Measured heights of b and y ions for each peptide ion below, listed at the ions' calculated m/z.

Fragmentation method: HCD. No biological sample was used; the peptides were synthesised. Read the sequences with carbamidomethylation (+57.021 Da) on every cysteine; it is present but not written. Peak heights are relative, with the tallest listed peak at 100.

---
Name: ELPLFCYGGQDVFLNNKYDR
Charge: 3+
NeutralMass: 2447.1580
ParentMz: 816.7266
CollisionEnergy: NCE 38
ions:
  175.1190: 100  # y1
  243.1339: 19  # b2
  290.1459: 10  # y2
  340.1867: 8  # b3
  405.1987: 2  # y6^2
  453.2092: 21  # y3
  461.7407: 5  # y7^2
  535.2749: 6  # y8^2
  581.3042: 13  # y4
  584.8091: 2  # y9^2
  600.3392: 2  # b5
  695.3471: 15  # y5
  763.3734: 7  # y13^2
  809.3900: 39  # y6
  922.4741: 31  # y7
  924.9203: 3  # y15^2
  1069.5425: 44  # y8
  1168.6110: 14  # y9
  1283.6378: 15  # y10
  1468.7179: 8  # y12
  1525.7394: 14  # y13
  1688.8027: 6  # y14

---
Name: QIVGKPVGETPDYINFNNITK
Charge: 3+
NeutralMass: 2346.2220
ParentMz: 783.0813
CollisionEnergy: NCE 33
ions:
  147.1128: 19  # y1
  242.1499: 94  # b2
  248.1605: 44  # y2
  341.2183: 25  # b3
  361.2445: 10  # y3
  398.2398: 7  # b4
  475.2875: 16  # y4
  526.3348: 6  # b5
  589.3304: 31  # y5
  669.8381: 29  # y11^2
  692.8590: 3  # b13^2
  720.3619: 4  # y12^2
  722.4559: 6  # b7
  736.3988: 34  # y6
  806.4225: 2  # b15^2
  850.4418: 100  # y7
  908.5200: 18  # b9
  911.4545: 5  # y16^2
  963.5258: 38  # y8
  975.5020: 4  # y17^2
  1004.0128: 5  # y18^2
  1009.5677: 31  # b10
  1053.5470: 7  # y19^2
  1126.5891: 20  # y9
  1221.6473: 13  # b12
  1241.6161: 17  # y10
  1338.6688: 31  # y11
  1384.7107: 6  # b13
  1439.7166: 4  # y12
  1625.7805: 3  # y14

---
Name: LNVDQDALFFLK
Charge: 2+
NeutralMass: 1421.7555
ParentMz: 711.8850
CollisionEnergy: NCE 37
ions:
  147.1128: 23  # y1
  228.1343: 100  # b2
  260.1969: 25  # y2
  327.2027: 6  # b3
  407.2653: 30  # y3
  442.2296: 3  # b4
  554.3337: 35  # y4
  667.4178: 11  # y5
  738.4549: 15  # y6
  853.4818: 11  # y7
  981.5404: 9  # y8
  1096.5674: 22  # y9
  1195.6357: 9  # y10
  1309.6787: 2  # y11

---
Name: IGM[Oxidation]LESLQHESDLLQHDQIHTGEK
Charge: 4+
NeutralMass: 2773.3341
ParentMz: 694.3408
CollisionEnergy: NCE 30
ions:
  147.1128: 17  # y1
  171.1128: 47  # b2
  318.1482: 56  # b3
  333.1768: 12  # y3
  434.2245: 35  # y4
  532.7596: 50  # y9^2
  571.2834: 36  # y5
  596.7889: 14  # y10^2
  629.6379: 17  # y16^3
  709.8730: 20  # y12^2
  739.0295: 67  # y19^3
  782.0436: 40  # y20^3
  810.9025: 40  # y14^2
  812.4261: 20  # y7
  819.7383: 73  # y21^3
  868.7501: 37  # y22^3
  875.4238: 41  # y15^2
  887.7573: 100  # y23^3
  927.4531: 65  # y8
  943.9532: 45  # y16^2
  1064.5120: 53  # y9
  1064.5245: 53  # y18^2

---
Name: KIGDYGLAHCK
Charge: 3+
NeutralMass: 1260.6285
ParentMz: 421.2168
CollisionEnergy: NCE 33
ions:
  147.1128: 22  # y1
  222.6048: 21  # y3^2
  242.1863: 6  # b2
  258.1234: 23  # y4^2
  299.2078: 5  # b3
  307.1435: 98  # y2
  314.6654: 9  # y5^2
  343.1761: 15  # y6^2
  414.2347: 39  # b4
  424.7078: 31  # y7^2
  444.2024: 79  # y3
  482.2213: 13  # y8^2
  510.7320: 23  # y9^2
  515.2395: 100  # y4
  558.2687: 7  # b10^2
  567.2740: 16  # y10^2
  577.2980: 8  # b5
  628.3235: 24  # y5
  634.3195: 36  # b6
  685.3450: 61  # y6
  747.4036: 9  # b7
  848.4083: 14  # y7
  963.4353: 8  # y8
  1020.4567: 20  # y9

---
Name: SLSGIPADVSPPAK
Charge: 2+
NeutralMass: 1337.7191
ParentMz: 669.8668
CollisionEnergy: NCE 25
ions:
  147.1128: 24  # y1
  201.1234: 22  # b2
  288.1554: 5  # b3
  315.2027: 22  # y3
  345.1768: 17  # b4
  412.2554: 25  # y4
  441.2400: 22  # y9^2
  458.2609: 12  # b5
  499.2875: 7  # y5
  555.3137: 5  # b6
  784.4199: 30  # y8
  881.4727: 100  # y9

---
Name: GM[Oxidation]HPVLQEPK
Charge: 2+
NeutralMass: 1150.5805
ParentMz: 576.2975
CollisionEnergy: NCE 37
ions:
  147.1128: 28  # y1
  205.0641: 6  # b2
  244.1656: 90  # y2
  342.1230: 26  # b3
  373.2082: 6  # y3
  405.7396: 10  # y7^2
  474.2691: 27  # y8^2
  501.2667: 11  # y4
  538.2442: 7  # b5
  614.3508: 22  # y5
  651.3283: 5  # b6
  713.4192: 13  # y6
  779.3868: 4  # b7
  810.4720: 100  # y7
  908.4294: 5  # b8
  947.5309: 6  # y8

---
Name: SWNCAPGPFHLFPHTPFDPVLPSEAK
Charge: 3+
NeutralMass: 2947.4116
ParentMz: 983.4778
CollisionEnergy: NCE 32
ions:
  147.1128: 9  # y1
  218.1499: 15  # y2
  274.1186: 45  # b2
  347.1925: 3  # y3
  388.1616: 16  # b3
  434.2245: 4  # y4
  531.2773: 100  # y5
  548.1922: 11  # b4
  600.3190: 6  # y11^2
  619.2293: 3  # b5
  644.3614: 18  # y6
  650.8428: 4  # y12^2
  743.4298: 3  # y7
  767.8986: 3  # y14^2
  824.8775: 6  # b14^2
  840.4825: 87  # y8
  875.4014: 8  # b15^2
  955.5095: 8  # y9
  966.5043: 7  # y17^2
  1054.9755: 7  # b18^2
  1088.5649: 6  # y19^2
  1102.5779: 6  # y10
  1117.0757: 3  # y20^2
  1154.4836: 3  # b10
  1165.6021: 39  # y21^2
  1199.6306: 33  # y11
  1201.1206: 5  # y22^2
  1267.5677: 3  # b11
  1281.1360: 3  # y23^2
  1300.6783: 9  # y12
  1338.1573: 4  # y24^2
  1414.6361: 8  # b12
  1534.7900: 15  # y14
  1681.8584: 3  # y15

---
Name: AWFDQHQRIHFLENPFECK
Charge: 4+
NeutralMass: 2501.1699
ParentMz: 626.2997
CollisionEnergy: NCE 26
ions:
  147.1128: 3  # y1
  258.1237: 27  # b2
  307.1435: 7  # y2
  340.6573: 26  # y5^2
  397.6787: 2  # y6^2
  436.1860: 6  # y3
  489.5741: 3  # b11^3
  527.2687: 6  # b12^3
  570.2830: 10  # b13^3
  583.2545: 8  # y4
  608.2972: 15  # b14^3
  660.3232: 13  # b10^2
  661.6600: 4  # y15^3
  680.3073: 26  # y5
  700.0023: 8  # y16^3
  733.8574: 14  # b11^2
  749.0251: 100  # y17^3
  790.3995: 22  # b12^2
  794.3502: 7  # y6
  811.0515: 8  # y18^3
  854.9208: 14  # b13^2
  911.9423: 32  # b14^2
  923.3928: 3  # y7
  1182.5803: 2  # b9

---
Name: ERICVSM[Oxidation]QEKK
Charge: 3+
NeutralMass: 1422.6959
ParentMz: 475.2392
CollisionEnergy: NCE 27
ions:
  138.1075: 1  # y2^2
  147.1128: 26  # y1
  275.2078: 53  # y2
  280.1365: 37  # b4^2
  286.1510: 8  # b2
  329.6707: 10  # b5^2
  340.1758: 10  # y5^2
  373.1867: 24  # b6^2
  383.6918: 32  # y6^2
  399.2350: 11  # b3
  404.2504: 11  # y3
  433.2260: 6  # y7^2
  446.7044: 7  # b7^2
  510.7337: 6  # b8^2
  513.2413: 6  # y8^2
  532.3090: 31  # y4
  559.2657: 100  # b4
  569.7834: 6  # y9^2
  575.2550: 13  # b9^2
  639.3025: 5  # b10^2
  647.8339: 3  # y10^2
  658.3341: 56  # b5
  679.3444: 35  # y5
  745.3661: 21  # b6
  766.3763: 60  # y6
  865.4448: 6  # y7
  892.4016: 11  # b7
  1020.4601: 4  # b8
  1149.5027: 8  # b9